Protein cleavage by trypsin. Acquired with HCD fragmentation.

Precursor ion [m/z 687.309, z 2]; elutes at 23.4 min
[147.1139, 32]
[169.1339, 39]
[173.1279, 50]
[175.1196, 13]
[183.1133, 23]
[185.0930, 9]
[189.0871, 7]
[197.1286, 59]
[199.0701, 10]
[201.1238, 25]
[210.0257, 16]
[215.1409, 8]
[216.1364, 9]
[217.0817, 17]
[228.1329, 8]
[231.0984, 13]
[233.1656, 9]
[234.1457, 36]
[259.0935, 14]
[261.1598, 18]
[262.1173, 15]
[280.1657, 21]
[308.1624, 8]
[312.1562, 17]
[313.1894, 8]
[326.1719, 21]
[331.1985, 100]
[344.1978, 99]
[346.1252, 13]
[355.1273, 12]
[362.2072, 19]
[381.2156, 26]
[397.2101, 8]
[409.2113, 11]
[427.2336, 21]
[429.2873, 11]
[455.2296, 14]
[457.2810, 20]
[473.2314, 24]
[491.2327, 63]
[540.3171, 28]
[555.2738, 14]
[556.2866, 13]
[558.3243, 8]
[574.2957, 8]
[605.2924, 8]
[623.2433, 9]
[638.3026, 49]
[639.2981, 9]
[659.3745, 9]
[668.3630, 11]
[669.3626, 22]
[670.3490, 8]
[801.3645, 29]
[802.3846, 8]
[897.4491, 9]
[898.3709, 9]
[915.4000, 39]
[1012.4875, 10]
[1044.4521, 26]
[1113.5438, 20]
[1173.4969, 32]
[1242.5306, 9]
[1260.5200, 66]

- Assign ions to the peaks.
  147.11 (y1 +K), 234.15 (y2 +S), 331.20 (y3 +P), 491.23 (y4 +C[Carbamidomethyl]), 638.30 (y5 +F), 801.36 (y6 +Y), 915.40 (y7 +N), 1044.45 (y8 +E), 1173.50 (y9 +E), 1260.52 (y10 +S), 201.12 (b2 +IS), 216.14 (y2-H2O), 313.19 (y3-H2O), 898.37 (y7-NH3), 1242.53 (y10-H2O), 183.11 (b2-H2O), 312.16 (b3-H2O), 173.13 (a2), 185.09 (int(PS)), 189.09 (int(SE-CO)), 217.08 (int(SE)), 231.10 (int(EE-CO)), 259.09 (int(EE)), 346.13 (int(SEE))

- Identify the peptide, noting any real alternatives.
  ISEENYFC[Carbamidomethyl]PSK
How sure: 99%